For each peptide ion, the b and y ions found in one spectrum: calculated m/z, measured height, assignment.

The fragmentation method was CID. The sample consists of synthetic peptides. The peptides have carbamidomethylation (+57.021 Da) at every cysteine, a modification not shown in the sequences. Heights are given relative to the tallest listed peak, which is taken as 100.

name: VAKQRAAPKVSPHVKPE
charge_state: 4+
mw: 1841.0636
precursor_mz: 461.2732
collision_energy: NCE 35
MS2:
148.060  1 = y(1)
171.113  4 = b(2)
245.113  18 = y(2)
292.187  1 = b(5)^2
305.171  8 = y(5)^2
340.866  2 = y(9)^3
353.698  14 = y(6)^2
363.224  6 = b(7)^2
373.208  12 = y(3)
379.568  3 = b(11)^3
397.214  3 = y(7)^2
411.751  5 = b(8)^2
420.575  5 = y(12)^3
427.266  3 = b(4)
446.748  5 = y(8)^2
472.277  8 = y(4)
475.798  6 = b(9)^2
490.628  6 = b(14)^3
510.795  3 = y(9)^2
515.295  22 = y(14)^3
525.333  3 = b(10)^2
533.326  8 = b(15)^3
557.993  95 = y(15)^3
559.322  13 = y(10)^2
565.677  7 = b(16)^3
568.849  6 = b(11)^2
581.672  100 = y(16)^3
594.840  2 = y(11)^2
609.336  5 = y(5)
617.375  3 = b(12)^2
630.359  2 = y(12)^2
685.904  8 = b(13)^2
706.388  7 = y(6)
725.442  4 = b(7)
735.439  2 = b(14)^2
793.420  2 = y(7)
892.489  2 = y(8)
$$$$

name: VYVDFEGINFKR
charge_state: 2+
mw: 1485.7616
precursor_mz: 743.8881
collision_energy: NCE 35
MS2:
263.139  21 = b(2)
303.214  4 = y(2)
362.207  8 = b(3)
367.719  1 = y(6)^2
432.240  2 = y(7)^2
450.282  8 = y(3)
477.234  11 = b(4)
505.775  23 = y(8)^2
563.288  28 = y(9)^2
564.325  38 = y(4)
612.822  100 = y(10)^2
624.303  4 = b(5)
656.832  1 = b(11)^2
677.409  10 = y(5)
694.354  40 = y(11)^2
734.431  88 = y(6)
753.345  3 = b(6)
810.367  4 = b(7)
863.473  47 = y(7)
923.451  7 = b(8)
1010.542  53 = y(8)
1037.494  2 = b(9)
1125.569  55 = y(9)
1184.562  5 = b(10)
1224.637  35 = y(10)
1312.657  2 = b(11)
$$$$

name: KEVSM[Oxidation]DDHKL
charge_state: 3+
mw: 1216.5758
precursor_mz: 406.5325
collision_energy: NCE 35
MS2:
199.132  23 = y(3)^2
256.645  62 = y(4)^2
260.197  15 = y(2)
314.158  54 = y(5)^2
357.213  8 = b(3)
387.676  31 = y(6)^2
397.256  23 = y(3)
431.192  23 = y(7)^2
479.700  15 = b(8)^2
480.726  46 = y(8)^2
512.283  15 = y(4)
543.748  100 = b(9)^2
545.248  100 = y(9)^2
627.310  15 = y(5)
706.308  8 = b(6)
821.335  8 = b(7)
$$$$

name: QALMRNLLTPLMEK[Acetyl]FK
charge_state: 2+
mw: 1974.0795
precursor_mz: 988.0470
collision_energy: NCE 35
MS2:
294.181  4 = y(2)
313.187  1 = b(3)
464.287  19 = y(3)
470.773  3 = b(8)^2
593.329  13 = y(4)
600.329  4 = b(5)
626.366  1 = b(11)^2
714.372  4 = b(6)
724.370  19 = y(5)
756.407  1 = b(13)^2
766.437  2 = y(12)^2
827.456  10 = b(7)
831.957  10 = y(13)^2
837.454  5 = y(6)
841.460  6 = b(14)^2
888.499  8 = y(14)^2
914.994  9 = b(15)^2
924.018  9 = y(15)^2
934.507  100 = y(7)
940.540  41 = b(8)
1035.554  32 = y(8)
1041.587  78 = b(9)
1138.640  1 = b(10)
1148.638  13 = y(9)
1251.724  16 = b(11)
1261.722  4 = y(10)
1375.765  6 = y(11)
1382.765  15 = b(12)
1511.807  23 = b(13)
1531.866  2 = y(12)
1662.907  1 = y(13)
1681.913  11 = b(14)
1828.981  3 = b(15)
$$$$

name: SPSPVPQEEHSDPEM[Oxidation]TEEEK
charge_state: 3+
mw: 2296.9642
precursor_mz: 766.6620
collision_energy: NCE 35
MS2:
272.124  2 = b(3)
391.665  1 = y(6)^2
405.198  1 = y(3)
468.245  5 = b(5)
504.713  6 = y(8)^2
534.241  1 = y(4)
544.754  4 = b(10)^2
588.270  2 = b(11)^2
635.288  1 = y(5)
645.784  14 = b(12)^2
674.272  3 = y(11)^2
693.357  5 = b(7)
738.793  8 = y(12)^2
782.324  2 = y(6)
822.399  4 = b(8)
911.366  1 = y(7)
915.870  100 = y(15)^2
965.405  7 = y(16)^2
1008.419  25 = y(8)
1011.915  5 = b(18)^2
1013.931  93 = y(17)^2
1057.447  42 = y(18)^2
1076.437  2 = b(19)^2
1088.501  2 = b(10)
1123.446  2 = y(9)
1210.478  3 = y(10)
1290.560  2 = b(12)
$$$$

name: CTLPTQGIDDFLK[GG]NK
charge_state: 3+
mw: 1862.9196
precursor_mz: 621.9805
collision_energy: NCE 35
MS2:
261.156  6 = y(2)
262.086  6 = b(2)
308.692  1 = y(4)^2
375.170  9 = b(3)
382.227  3 = y(5)^2
439.740  3 = y(6)^2
472.222  1 = b(4)
497.254  8 = y(7)^2
503.294  18 = y(3)
553.796  3 = y(8)^2
573.270  6 = b(5)
582.306  8 = y(9)^2
616.378  3 = y(4)
646.336  2 = y(10)^2
696.859  3 = y(11)^2
701.329  5 = b(6)
745.386  100 = y(12)^2
758.350  14 = b(7)
763.446  6 = y(5)
801.928  27 = y(13)^2
802.393  29 = b(13)^2
852.452  4 = y(14)^2
859.414  3 = b(14)^2
871.434  2 = b(8)
878.473  7 = y(6)
986.461  1 = b(9)
993.500  15 = y(7)
1101.488  5 = b(10)
1163.605  2 = y(9)
1248.557  2 = b(11)
$$$$

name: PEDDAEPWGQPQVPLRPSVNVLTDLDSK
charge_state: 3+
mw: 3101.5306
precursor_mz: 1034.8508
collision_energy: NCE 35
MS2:
342.130  4 = b(3)
457.157  5 = b(4)
462.256  2 = y(4)
528.194  2 = b(5)
657.236  12 = b(6)
678.330  1 = y(6)
722.394  1 = y(13)^2
791.415  2 = y(7)
827.462  31 = y(15)^2
876.996  2 = y(16)^2
908.437  3 = b(16)^2
940.368  3 = b(8)
941.026  2 = y(17)^2
989.552  44 = y(18)^2
997.390  2 = b(9)
1004.526  2 = y(9)
1053.581  1 = y(19)^2
1082.092  15 = y(20)^2
1107.035  9 = b(20)^2
1125.448  8 = b(10)
1175.132  3 = y(21)^2
1213.111  1 = b(22)^2
1223.658  100 = y(22)^2
1287.679  4 = y(12)
1288.179  9 = y(23)^2
1321.148  3 = b(24)^2
1323.698  7 = y(24)^2
1381.211  3 = y(25)^2
1435.204  6 = b(26)^2
1438.725  7 = y(26)^2
1449.628  6 = b(13)
1653.917  1 = y(15)
$$$$

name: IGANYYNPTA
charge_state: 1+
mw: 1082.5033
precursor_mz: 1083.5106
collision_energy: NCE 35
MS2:
402.198  7 = y(4)
519.256  9 = b(5)
565.262  4 = y(5)
682.320  20 = b(6)
796.362  100 = b(7)
842.368  13 = y(7)
893.415  9 = b(8)
913.405  7 = y(8)
970.427  7 = y(9)
994.463  30 = b(9)
$$$$

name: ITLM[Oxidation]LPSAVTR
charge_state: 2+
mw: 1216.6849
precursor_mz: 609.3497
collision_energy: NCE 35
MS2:
215.139  3 = b(2)
276.167  6 = y(2)
328.223  1 = b(3)
372.224  2 = y(7)^2
375.235  5 = y(3)
445.742  3 = y(8)^2
446.272  2 = y(4)
475.258  20 = b(4)
502.284  70 = y(9)^2
533.304  3 = y(5)
552.808  14 = y(10)^2
588.343  31 = b(5)
630.357  100 = y(6)
685.395  1 = b(6)
743.441  33 = y(7)
843.464  2 = b(8)
890.476  25 = y(8)
942.533  7 = b(9)
1003.560  12 = y(9)
1043.581  2 = b(10)
1104.608  1 = y(10)
$$$$

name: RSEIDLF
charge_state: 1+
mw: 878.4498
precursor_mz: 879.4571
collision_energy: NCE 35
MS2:
373.183  5 = b(3)
486.267  4 = b(4)
601.294  100 = b(5)
714.378  10 = b(6)
$$$$

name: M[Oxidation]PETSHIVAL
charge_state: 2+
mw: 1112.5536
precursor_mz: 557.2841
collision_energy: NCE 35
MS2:
203.139  10 = y(2)
245.095  3 = b(2)
302.207  4 = y(3)
350.142  7 = b(6)^2
374.138  2 = b(3)
406.684  44 = b(7)^2
415.292  1 = y(4)
435.240  4 = y(8)^2
456.218  59 = b(8)^2
483.766  3 = y(9)^2
491.737  100 = b(9)^2
639.382  2 = y(6)
699.277  12 = b(6)
740.430  3 = y(7)
812.361  17 = b(7)
869.473  5 = y(8)
911.429  28 = b(8)
966.525  1 = y(9)
982.466  7 = b(9)
$$$$